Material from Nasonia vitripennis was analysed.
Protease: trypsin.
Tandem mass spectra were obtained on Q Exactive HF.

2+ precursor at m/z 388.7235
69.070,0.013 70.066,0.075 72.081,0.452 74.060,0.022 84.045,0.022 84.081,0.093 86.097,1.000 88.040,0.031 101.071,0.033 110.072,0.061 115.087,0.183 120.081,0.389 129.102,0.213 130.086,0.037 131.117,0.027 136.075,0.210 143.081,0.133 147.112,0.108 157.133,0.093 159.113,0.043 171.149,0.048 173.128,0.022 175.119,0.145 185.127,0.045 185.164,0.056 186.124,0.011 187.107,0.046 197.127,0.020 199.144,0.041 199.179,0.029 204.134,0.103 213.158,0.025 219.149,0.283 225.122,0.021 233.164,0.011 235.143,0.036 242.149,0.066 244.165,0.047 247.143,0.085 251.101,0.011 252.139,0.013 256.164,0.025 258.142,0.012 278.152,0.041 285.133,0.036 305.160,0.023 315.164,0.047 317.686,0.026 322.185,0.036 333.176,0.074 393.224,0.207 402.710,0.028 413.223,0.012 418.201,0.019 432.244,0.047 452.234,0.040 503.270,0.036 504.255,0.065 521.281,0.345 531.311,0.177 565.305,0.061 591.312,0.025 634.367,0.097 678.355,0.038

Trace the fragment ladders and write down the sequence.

The precursor ion at m/z 388.7235 carries charge 2+, so its neutral mass is 775.432 Da.

y ions in order from the C-terminus, measured from water plus a proton (19.018):
y1 175.119: +156.101 = R
y2 322.185: +147.066 = F
y3 393.224: +71.039 = A
y4 521.281: +128.057 = Q
y5 634.367: +113.086 = L/I
Delta mass, final y ion to intact peptide (MH+): 142.07 = maybe A + A

b ions in order from the N-terminus, measured from a proton (1.007):
b2 143.081: +142.074 = maybe A + A
b3 256.164: +113.083 = L/I

Putting the steps together: {142.074}LQAFR. This is not a full sequence. Read L as L or I.

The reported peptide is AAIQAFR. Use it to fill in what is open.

AA accounts for the 142.074 gap (calc. 142.074).
Total: 775.434 Da calculated, 775.432 Da from the precursor.

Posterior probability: 0.99
Fragment matches: y1+ +R 175.119, y2+ +F 322.185, y3+ +A 393.224, y4+ +Q 521.281, y5+ +I 634.367, y5++ 317.686, b2+ +AA 143.081, b3+ +I 256.164, y2-NH3+ 305.160, y4-H2O+ 503.270, y4-NH3+ 504.255, a2+ 115.087, internal AI-CO 157.133, internal AI 185.127, internal IQ 242.149, imm. Q-NH3 84.045, imm. L/I 86.097, imm. Q 101.071, imm. F 120.081